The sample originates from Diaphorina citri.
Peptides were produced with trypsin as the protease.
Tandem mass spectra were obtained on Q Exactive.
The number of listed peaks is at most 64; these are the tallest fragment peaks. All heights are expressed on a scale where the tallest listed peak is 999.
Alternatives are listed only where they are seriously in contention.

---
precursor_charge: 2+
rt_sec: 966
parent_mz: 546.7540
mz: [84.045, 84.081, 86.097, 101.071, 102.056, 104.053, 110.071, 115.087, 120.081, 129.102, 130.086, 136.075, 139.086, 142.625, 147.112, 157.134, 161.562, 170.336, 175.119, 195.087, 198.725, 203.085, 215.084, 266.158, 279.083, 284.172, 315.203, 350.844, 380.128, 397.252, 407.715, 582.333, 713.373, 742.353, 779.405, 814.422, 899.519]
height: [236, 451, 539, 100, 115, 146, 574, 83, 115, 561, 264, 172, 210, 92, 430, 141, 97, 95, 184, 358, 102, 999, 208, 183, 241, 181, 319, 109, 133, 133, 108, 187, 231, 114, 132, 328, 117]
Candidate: M[Oxidation]MTMGQLHK, 0.65 / MM[Oxidation]TMGQLHK, 0.35
Organism: Diaphorina citri | Observed mass: 1091.493 Da
Annotation (top candidate):
immonium H	110.071
y1-H2O	129.102
immonium L/I	86.097
immonium K-NH3	84.081
y1	147.112
y7	814.422
y1-NH3	130.086
b2	279.083
immonium Q-NH3	84.045
y6	713.373
b2-CH4SO	215.084
y5	582.333
y2-H2O	266.158
y2	284.172
immonium M	104.053
b3	380.128
y3	397.252
y7++	407.715
immonium Q	101.071